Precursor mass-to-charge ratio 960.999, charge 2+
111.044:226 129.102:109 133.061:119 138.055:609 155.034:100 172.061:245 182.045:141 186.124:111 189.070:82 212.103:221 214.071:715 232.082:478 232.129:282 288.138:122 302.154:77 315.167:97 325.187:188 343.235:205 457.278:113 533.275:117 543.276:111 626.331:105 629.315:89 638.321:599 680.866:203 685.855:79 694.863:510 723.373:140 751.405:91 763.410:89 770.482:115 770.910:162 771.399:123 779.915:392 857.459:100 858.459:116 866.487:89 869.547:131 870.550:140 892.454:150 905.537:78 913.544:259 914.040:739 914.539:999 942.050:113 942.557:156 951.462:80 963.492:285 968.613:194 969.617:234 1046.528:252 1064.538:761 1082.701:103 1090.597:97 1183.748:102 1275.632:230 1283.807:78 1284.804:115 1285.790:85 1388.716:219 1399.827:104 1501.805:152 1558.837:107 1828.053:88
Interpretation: IGQVVEHEATPNILGMVN (99%)
Mods: none
Elemental formula: C83H137N23O27S
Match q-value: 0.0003
Taxon: Cellulophaga lytica
Measured neutral mass: 1919.983 Da
Peptide ends: one end was not made by the enzyme
Order not shown by the fragments: I1-H7, P11-N12
Peak identities: y1+ at 133.061; y2+ at 232.129; internal GMV at 288.138; internal LGM at 302.154; internal PNI at 325.187; y5+ at 533.275; internal PNILGM at 626.331; b12-H2O++ at 629.315; b12++ at 638.321; b13-H2O++ at 685.855; b13++ at 694.863; b14++ at 751.405; b7+ at 763.410; b15-H2O++ at 770.910; b15-NH3++ at 771.399; b15++ at 779.915; y8+ at 857.459; b8+ at 892.454; b9+ at 963.492; b10-H2O+ at 1046.528; b10+ at 1064.538; b12+ at 1275.632; b13+ at 1388.716; b14+ at 1501.805; b15+ at 1558.837

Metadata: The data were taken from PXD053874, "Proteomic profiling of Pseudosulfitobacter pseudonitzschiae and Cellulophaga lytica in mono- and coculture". Organisms in this study: Cellulophaga lytica and Pseudosulfitobacter pseudonitzschiae. Sample details: material: cells from agar colonies; medium: RMAR agar (1.2% agar). Proteins were proteolysed with trypsin. MS2 spectra: HCD, acquired on Orbitrap Exploris 480.